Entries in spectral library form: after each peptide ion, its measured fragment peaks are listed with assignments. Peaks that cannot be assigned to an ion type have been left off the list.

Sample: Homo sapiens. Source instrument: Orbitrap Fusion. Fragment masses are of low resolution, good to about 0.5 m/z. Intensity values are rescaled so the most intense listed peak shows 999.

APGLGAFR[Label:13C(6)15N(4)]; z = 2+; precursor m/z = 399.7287
86.22 347 Imm-L/I
120.03 269 Imm-F
141.02 243 a2
169.12 109 b2
185.15 371 y1
226.13 93 b3
311.21 44 a4
314.17 152 y2-H2O
332.18 34 y2
403.18 41 y3
442.20 58 y4-H2O
460.24 382 y4
461.19 67 y4+i
573.31 218 y5
574.28 49 y5+i
630.33 999 y6
631.36 264 y6+i
727.38 70 y7
Confidence: 99%